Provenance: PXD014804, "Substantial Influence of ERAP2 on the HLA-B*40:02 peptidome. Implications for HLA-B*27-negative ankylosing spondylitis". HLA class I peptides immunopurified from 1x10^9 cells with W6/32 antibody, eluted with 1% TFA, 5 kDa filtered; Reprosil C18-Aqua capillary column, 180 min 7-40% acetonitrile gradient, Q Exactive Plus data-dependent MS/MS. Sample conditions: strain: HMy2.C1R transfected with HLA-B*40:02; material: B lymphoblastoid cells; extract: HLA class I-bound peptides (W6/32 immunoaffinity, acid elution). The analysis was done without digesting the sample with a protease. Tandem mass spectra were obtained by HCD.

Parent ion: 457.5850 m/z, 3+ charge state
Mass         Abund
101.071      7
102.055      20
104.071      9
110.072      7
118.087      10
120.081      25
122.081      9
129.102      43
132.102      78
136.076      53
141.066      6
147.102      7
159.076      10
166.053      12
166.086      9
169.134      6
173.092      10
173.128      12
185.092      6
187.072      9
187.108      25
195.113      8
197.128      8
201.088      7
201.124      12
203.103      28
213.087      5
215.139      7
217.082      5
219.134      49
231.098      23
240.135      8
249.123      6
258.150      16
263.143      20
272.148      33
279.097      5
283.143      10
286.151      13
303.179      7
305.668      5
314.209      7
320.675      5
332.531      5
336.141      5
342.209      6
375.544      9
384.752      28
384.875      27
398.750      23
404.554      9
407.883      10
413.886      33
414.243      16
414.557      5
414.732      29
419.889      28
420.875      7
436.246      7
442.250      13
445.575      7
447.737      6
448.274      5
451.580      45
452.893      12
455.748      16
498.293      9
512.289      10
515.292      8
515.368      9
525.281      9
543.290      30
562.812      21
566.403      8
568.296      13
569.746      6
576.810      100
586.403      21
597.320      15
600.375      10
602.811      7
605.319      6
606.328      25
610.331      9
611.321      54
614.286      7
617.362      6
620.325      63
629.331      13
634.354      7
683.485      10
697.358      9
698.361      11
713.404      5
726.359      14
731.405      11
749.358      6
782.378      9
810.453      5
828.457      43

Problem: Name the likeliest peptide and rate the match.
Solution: REKEPNRLESL
Reliability: confident, 99%

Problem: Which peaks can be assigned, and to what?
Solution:
ion	m/z
immonium E	102.055
y_1	132.102
y_2-H2O	201.124
int. ES	217.082
y_2	219.134
b_4-H2O++	263.143
b_4++	272.148
b_2	286.151
b_5++	320.675
b_3	414.243
y_7++	414.732
p-H2O+++	451.580
b_7++	455.748
b_8++	512.289
a_4	515.292
b_4-H2O	525.281
b_4	543.290
b_9-NH3++	568.296
b_9++	576.810
int. PNRLE	610.331
b_10-H2O++	611.321
y_5	617.362
b_10++	620.325
int. PNRLES	697.358
y_6	731.405
y_7-H2O	810.453
y_7	828.457

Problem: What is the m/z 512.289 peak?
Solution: m/z 512.289 = b_8++; the first 8 residues (REKEPNRL), charge 2+.

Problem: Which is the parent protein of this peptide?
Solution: Kinetochore protein NDC80 homolog (NDC80, O14777), residues 286 to 296.